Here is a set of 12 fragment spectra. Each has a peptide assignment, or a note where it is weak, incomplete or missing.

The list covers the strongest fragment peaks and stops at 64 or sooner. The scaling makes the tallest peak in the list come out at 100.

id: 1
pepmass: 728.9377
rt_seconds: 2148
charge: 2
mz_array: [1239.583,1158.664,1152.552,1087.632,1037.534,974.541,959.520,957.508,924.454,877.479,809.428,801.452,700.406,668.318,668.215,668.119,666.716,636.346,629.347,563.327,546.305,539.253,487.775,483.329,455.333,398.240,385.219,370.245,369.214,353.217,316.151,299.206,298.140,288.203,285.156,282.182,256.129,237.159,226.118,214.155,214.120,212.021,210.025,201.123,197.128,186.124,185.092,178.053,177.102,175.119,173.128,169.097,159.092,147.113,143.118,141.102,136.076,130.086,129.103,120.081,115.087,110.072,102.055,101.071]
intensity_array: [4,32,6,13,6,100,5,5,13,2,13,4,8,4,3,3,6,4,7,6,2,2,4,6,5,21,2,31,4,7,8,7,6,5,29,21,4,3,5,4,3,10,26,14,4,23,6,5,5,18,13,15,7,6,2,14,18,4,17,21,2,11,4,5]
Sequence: [Carbamidomethyl]-IKAIPQLQGYLR
Probability correct: 50%
Close rivals: IK[Carbamidomethyl]AIPQLQGYLR [20%]
The doubt is over which residue is modified.
Measured neutral mass: 1455.861 Da
Fragment ions, assuming the first: 101.071 = imm. Q | 136.076 = imm. Y | 143.118 = a1 | 175.119 = y1 | 226.118 = internal PQ | 282.182 = b2-NH3 | 288.203 = y2 | 299.206 = b2 | 353.217 = b3-NH3 | 370.245 = b3 | 455.333 = a4 | 483.329 = b4 | 487.775 = y8++ | 636.346 = y5 | 957.508 = y8-NH3 | 974.541 = y8 | 1087.632 = y9 | 1158.664 = y10

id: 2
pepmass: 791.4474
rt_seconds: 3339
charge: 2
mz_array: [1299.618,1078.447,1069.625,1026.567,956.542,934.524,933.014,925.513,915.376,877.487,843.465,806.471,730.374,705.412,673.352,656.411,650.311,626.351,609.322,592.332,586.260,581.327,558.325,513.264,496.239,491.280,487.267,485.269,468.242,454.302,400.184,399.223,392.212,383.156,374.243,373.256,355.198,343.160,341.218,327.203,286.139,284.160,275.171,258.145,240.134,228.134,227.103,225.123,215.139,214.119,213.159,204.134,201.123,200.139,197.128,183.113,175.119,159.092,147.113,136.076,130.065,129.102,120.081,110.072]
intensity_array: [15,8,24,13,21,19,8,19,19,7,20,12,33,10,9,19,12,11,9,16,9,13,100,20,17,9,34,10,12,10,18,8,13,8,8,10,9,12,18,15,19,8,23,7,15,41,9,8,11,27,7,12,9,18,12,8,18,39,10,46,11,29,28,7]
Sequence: unknown
Measured neutral mass: 1580.880 Da

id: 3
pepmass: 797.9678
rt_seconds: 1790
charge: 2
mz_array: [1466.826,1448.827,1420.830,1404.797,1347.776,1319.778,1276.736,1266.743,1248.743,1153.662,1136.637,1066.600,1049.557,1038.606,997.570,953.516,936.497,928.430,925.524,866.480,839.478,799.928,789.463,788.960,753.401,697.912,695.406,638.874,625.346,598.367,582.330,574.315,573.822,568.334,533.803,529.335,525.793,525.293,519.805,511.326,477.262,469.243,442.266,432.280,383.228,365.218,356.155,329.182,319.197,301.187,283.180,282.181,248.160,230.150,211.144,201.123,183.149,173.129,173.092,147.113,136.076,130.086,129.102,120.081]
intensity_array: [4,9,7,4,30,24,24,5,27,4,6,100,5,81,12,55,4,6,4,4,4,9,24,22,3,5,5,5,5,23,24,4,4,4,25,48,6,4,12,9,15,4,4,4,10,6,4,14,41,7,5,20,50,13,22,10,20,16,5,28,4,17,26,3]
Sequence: SLQIRPSGNLPLATK
Probability correct: 99%
Modifications: none; Explained intensity: 92%; Measured neutral mass: 1593.921 Da
Fragment ions: 129.102 = y1-H2O | 130.086 = y1-NH3 | 147.113 = y1 | 173.092 = internal AT | 173.129 = a2 | 183.149 = internal LP-CO | 201.123 = b2 | 211.144 = internal LP | 230.150 = y2-H2O | 248.160 = y2 | 282.181 = internal PLA | 301.187 = a3 | 319.197 = y3 | 329.182 = b3 | 356.155 = internal PSGN | 383.228 = internal PLAT | 432.280 = y4 | 442.266 = b4 | 469.243 = internal PSGNL | 477.262 = b9++ | 511.326 = y5-H2O | 525.293 = b10-NH3++ | 529.335 = y5 | 533.803 = b10++ | 568.334 = y11-H2O++ | 573.822 = b11-NH3++ | 582.330 = b11++ | 598.367 = b5 | 638.874 = b12++ | 697.912 = y13++ | 788.960 = precursor-H2O++ | 789.463 = precursor-H2O++ M+1 | 839.478 = b8 | 925.524 = a9 | 936.497 = b9-NH3 | 953.516 = b9 | 997.570 = y10 | 1038.606 = a10 | 1066.600 = b10 | 1136.637 = y11-NH3 | 1153.662 = y11 | 1248.743 = y12-H2O | 1266.743 = y12 | 1276.736 = b12 | 1319.778 = a13 | 1347.776 = b13 | 1420.830 = a14 | 1448.827 = b14

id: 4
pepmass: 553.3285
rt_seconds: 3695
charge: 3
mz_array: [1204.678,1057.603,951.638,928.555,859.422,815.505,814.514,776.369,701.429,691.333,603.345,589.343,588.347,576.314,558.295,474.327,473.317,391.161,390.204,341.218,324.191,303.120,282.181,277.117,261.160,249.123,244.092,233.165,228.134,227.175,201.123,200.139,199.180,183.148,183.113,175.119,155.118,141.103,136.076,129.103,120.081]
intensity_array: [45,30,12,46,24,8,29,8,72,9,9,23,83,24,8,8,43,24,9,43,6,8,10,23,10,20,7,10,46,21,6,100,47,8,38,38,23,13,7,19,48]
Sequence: NLLIFENLIDLK[Carbamidomethyl]R
Probability correct: 70%
Measured neutral mass: 1656.964 Da
Fragment ions: 120.081 = imm. F | 175.119 = y1 | 199.180 = internal LL-CO | 200.139 = a2 | 227.175 = internal LL | 228.134 = b2 | 233.165 = internal IF-CO | 244.092 = internal EN | 249.123 = internal FE-CO | 261.160 = internal IF | 277.117 = internal FE | 324.191 = b3-NH3 | 341.218 = b3 | 390.204 = internal IFE | 391.161 = internal FEN | 473.317 = y3 | 588.347 = y4 | 701.429 = y5 | 814.514 = y6 | 928.555 = y7 | 1057.603 = y8 | 1204.678 = y9

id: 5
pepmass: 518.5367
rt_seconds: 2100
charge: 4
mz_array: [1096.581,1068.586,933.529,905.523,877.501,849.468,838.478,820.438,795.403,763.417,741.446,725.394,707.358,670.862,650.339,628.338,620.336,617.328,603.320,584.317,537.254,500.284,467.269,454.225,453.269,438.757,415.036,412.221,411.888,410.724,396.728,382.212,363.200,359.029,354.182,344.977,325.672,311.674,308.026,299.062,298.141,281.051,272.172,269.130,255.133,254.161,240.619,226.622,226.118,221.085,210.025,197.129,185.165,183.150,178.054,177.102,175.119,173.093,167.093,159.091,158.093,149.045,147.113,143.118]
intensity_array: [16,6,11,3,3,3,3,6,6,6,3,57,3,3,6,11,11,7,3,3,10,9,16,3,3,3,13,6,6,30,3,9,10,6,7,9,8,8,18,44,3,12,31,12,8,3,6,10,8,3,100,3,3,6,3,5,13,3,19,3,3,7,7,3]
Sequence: ARDH[Carbamidomethyl]GLLIYHIPQVEPR
Probability correct: 25%
Close rivals: ARD[Carbamidomethyl]HGLLIYHIPQVEPR [10%]; [Carbamidomethyl]-ARDHGLLIYHIPQVEPR [5%]
The doubt is over which residue is modified.
Measured neutral mass: 2070.118 Da
Fragment ions, assuming the first: 158.093 = y1-NH3 | 175.119 = y1 | 254.161 = y2-H2O | 269.130 = b4++ | 272.172 = y2 | 354.182 = b6++ | 363.200 = y6++ | 410.724 = b7++ | 411.888 = b10+++ | 412.221 = b10+++ M+1 | 467.269 = b8++ | 500.284 = y4 | 537.254 = b4 | 617.328 = b10++ | 628.338 = y5 | 707.358 = b6 | 725.394 = y6 | 820.438 = b7 | 838.478 = y7 | 933.529 = b8 | 1096.581 = b9

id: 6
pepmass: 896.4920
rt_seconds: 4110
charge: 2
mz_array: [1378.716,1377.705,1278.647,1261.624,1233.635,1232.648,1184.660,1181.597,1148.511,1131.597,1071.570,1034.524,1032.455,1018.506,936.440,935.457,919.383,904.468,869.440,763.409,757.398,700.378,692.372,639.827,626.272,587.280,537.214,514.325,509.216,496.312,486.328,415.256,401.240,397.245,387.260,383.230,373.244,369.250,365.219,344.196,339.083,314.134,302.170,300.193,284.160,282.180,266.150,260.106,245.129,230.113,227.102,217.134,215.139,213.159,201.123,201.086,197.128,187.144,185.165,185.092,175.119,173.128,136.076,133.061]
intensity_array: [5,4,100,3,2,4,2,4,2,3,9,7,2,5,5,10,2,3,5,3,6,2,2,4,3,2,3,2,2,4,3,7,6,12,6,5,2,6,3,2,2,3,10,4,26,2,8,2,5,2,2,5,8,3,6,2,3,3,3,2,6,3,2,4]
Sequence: LTSLVPFVD[Carbamidomethyl]AFQLER
Probability correct: 90%
Modifications: carbamidomethylation on D9; Explained intensity: 72%; Measured neutral mass: 1790.969 Da
Fragment ions: 173.128 = internal SL-CO | 175.119 = y1 | 185.165 = internal LV-CO | 187.144 = a2 | 197.128 = b2-H2O | 201.123 = internal SL | 213.159 = internal LV | 215.139 = b2 | 217.134 = internal PF-CO | 245.129 = internal PF | 282.180 = internal SLV-H2O | 284.160 = b3-H2O | 300.193 = internal SLV | 302.170 = b3 | 344.196 = internal VPF | 387.260 = a4 | 397.245 = b4-H2O | 401.240 = internal TSLV | 415.256 = b4 | 486.328 = a5 | 496.312 = b5-H2O | 514.325 = b5 | 587.280 = internal PFVD[Carbamidomethyl]A | 639.827 = y10++ | 692.372 = y5 | 763.409 = y6 | 935.457 = y7 | 1034.524 = y8 | 1181.597 = y9 | 1261.624 = y10-NH3 | 1278.647 = y10 | 1377.705 = y11 | 1378.716 = y11 M+1

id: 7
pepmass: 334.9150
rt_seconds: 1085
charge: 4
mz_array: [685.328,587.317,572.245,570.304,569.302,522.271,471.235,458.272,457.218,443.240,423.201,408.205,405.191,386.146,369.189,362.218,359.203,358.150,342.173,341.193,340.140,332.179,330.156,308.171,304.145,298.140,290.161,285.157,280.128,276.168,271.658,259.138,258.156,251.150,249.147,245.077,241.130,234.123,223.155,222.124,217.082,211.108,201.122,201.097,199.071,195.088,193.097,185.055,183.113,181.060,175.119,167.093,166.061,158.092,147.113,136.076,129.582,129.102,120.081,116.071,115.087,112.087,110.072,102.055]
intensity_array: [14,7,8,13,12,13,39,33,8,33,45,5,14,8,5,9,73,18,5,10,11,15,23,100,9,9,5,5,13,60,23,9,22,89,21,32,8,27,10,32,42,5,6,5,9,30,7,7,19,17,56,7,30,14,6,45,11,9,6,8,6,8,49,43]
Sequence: IHGYVDEVM[Oxidation]TR picked at isotope +1
Probability correct: 99%
Modifications: oxidation on M9; Explained intensity: 70%; Measured neutral mass: 1335.631 Da (M+1 peak)
Fragment ions: 102.055 = imm. E | 110.072 = imm. H | 112.087 = imm. R-NH3 | 129.582 = y2-H2O++ | 136.076 = imm. Y | 158.092 = y1-NH3 | 167.093 = internal HG-CO | 175.119 = y1 | 195.088 = internal HG | 217.082 = internal DE-CO | 223.155 = a2 | 245.077 = internal DE | 251.150 = b2 | 258.156 = y2-H2O | 259.138 = y2-NH3 | 276.168 = y2 | 290.161 = b3-H2O | 308.171 = b3 | 358.150 = internal HGY | 359.203 = y3-CH4SO | 405.191 = y3-H2O | 423.201 = y3 | 443.240 = a4 | 457.218 = internal HGYV | 458.272 = y4-CH4SO | 471.235 = b4 | 522.271 = y4 | 570.304 = b5 | 587.317 = y5-CH4SO | 685.328 = b6

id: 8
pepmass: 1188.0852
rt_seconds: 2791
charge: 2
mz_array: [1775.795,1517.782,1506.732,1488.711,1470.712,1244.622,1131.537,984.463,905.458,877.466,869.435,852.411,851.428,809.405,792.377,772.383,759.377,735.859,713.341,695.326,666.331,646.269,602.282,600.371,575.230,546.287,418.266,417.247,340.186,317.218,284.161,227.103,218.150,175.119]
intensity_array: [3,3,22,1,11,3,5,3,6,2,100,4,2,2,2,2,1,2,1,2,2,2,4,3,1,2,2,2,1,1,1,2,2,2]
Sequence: not identified
Measured neutral mass: 2374.156 Da

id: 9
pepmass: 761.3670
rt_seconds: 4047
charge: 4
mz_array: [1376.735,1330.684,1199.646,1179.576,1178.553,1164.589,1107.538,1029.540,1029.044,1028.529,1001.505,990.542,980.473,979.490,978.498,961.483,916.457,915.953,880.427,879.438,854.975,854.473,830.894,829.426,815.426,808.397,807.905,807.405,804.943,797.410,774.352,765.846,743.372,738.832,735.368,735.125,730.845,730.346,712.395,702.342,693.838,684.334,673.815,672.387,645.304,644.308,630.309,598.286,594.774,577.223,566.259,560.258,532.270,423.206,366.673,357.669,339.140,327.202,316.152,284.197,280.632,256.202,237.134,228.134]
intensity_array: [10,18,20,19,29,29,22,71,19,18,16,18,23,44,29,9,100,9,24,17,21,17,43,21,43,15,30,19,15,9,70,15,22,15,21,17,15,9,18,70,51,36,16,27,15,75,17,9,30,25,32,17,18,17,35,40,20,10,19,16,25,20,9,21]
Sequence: SNHAEAAQC[Carbamidomethyl]LVHSAALVAEYLSM[Carbamidomethyl]LEDR
Probability correct: 35%
Measured neutral mass: 3041.439 Da
Fragment ions: 339.140 = b3 | 532.270 = y4 | 738.832 = b14++ | 765.846 = b15-NH3++ | 774.352 = b15++ | 830.894 = b16++ | 880.427 = b17++ | 915.953 = b18++ | 980.473 = b19++ | 1028.529 = y18-H2O++

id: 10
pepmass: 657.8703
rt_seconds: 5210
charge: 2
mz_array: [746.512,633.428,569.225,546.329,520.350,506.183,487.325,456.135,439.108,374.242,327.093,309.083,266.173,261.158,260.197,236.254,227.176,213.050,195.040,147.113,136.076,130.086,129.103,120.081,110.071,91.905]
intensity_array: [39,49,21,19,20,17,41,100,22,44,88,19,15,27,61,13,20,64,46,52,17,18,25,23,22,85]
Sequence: DN[Ammonia-loss]NELLLFILK
Probability correct: 65%
Close rivals: DNN[Ammonia-loss]ELLLFILK [5%]
The doubt is over which residue is modified.
Measured neutral mass: 1313.726 Da
Fragment ions, assuming the first: 120.081 = imm. F | 129.103 = y1-H2O | 130.086 = y1-NH3 | 147.113 = y1 | 195.040 = b2-H2O | 213.050 = b2 | 227.176 = internal LL | 260.197 = y2 | 261.158 = internal LF | 309.083 = b3-H2O | 327.093 = b3 | 374.242 = internal LLF | 439.108 = b4-NH3 | 456.135 = b4 | 487.325 = internal LLLF | 520.350 = y4 | 569.225 = b5 | 633.428 = y5 | 746.512 = y6

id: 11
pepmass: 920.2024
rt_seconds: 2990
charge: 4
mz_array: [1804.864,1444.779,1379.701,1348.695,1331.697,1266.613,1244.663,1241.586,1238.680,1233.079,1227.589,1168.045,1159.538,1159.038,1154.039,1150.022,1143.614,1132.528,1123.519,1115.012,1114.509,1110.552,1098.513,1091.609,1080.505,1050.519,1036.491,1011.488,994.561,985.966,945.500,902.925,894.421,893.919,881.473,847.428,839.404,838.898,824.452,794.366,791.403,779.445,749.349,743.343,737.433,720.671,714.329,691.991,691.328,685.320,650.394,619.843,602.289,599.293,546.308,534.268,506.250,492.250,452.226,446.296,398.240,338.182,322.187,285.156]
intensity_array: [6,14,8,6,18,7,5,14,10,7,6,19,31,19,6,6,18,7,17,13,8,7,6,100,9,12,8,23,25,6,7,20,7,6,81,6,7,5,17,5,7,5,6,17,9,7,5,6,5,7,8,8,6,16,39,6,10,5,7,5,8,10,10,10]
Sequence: unidentified
Measured neutral mass: 3676.780 Da

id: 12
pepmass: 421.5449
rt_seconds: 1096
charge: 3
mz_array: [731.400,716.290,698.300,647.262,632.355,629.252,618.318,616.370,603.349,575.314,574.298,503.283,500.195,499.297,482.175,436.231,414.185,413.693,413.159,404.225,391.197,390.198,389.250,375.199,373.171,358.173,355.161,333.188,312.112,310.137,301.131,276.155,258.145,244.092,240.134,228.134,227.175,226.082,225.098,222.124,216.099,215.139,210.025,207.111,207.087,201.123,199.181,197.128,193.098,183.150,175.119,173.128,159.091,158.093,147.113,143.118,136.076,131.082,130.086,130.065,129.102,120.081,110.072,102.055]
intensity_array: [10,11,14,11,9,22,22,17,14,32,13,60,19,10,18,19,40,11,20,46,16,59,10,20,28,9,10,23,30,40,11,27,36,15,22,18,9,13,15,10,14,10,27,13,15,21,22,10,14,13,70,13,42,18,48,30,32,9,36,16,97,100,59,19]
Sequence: TC[Propionamide]HSFIINEK
Probability correct: 70%
Measured neutral mass: 1261.613 Da
Fragment ions: 102.055 = imm. E | 110.072 = imm. H | 120.081 = imm. F | 129.102 = y1-H2O | 130.086 = y1-NH3 | 147.113 = y1 | 207.087 = b3++ | 258.145 = y2-H2O | 276.155 = y2 | 373.171 = y3-NH3 | 390.198 = y3 | 413.159 = b3 | 482.175 = b4-H2O | 500.195 = b4 | 503.283 = y4 | 616.370 = y5 | 629.252 = b5-H2O | 647.262 = b5

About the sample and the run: The specimen is from Homo sapiens. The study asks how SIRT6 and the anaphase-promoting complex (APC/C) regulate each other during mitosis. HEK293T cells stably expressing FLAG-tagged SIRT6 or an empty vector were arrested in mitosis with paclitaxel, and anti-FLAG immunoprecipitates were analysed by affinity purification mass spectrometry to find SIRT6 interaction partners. Conditions of this sample: strain: HEK293T; material: cells; treatment: paclitaxel (mitotic arrest); time: mitosis; medium: DMEM with 10% fetal bovine serum; extract: anti-FLAG immunoprecipitation, in-gel digest. Enzyme: trypsin. Tandem mass spectra were obtained on Q Exactive HF by means of HCD fragmentation.